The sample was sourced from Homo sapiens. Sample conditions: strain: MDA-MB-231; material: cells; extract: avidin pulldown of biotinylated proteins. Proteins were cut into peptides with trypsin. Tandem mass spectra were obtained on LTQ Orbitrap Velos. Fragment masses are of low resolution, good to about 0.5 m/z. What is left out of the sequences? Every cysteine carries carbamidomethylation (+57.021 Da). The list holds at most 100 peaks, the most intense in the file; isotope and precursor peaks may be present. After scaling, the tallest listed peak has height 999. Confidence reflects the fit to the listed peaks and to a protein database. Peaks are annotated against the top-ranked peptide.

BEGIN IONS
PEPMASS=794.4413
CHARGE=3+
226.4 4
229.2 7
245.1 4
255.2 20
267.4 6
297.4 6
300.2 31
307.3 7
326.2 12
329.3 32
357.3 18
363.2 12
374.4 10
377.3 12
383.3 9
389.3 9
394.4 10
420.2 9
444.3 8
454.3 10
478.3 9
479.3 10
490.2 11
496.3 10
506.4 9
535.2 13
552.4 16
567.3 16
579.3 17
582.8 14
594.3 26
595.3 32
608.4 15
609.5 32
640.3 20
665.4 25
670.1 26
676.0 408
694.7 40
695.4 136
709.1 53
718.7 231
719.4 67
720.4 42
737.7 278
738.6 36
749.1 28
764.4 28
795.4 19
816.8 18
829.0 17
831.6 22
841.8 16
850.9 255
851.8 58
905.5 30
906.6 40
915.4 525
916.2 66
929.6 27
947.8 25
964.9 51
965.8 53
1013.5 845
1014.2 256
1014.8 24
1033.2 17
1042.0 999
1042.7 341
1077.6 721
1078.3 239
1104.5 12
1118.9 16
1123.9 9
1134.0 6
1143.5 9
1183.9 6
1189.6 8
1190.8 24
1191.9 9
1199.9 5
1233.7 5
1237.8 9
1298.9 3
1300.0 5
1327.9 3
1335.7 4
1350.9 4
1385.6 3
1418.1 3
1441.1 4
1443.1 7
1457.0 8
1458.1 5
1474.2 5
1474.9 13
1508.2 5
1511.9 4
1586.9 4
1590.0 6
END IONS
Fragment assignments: 929.6: y8, 595.3: y10²⁺, 737.7: y13²⁺, 850.9: y15²⁺, 915.4: y16²⁺, 1013.5: y18²⁺, 676.0: y18³⁺, 1042.0: y19²⁺, 695.4: y19³⁺, 1077.6: y20²⁺, 906.6: y16-H2O²⁺, 718.7: y20³⁺ or b14-NH3²⁺
Best hit: NLAGPVEIIGN[Deamidated]IMEISNLLNKK
Est. probability: 55%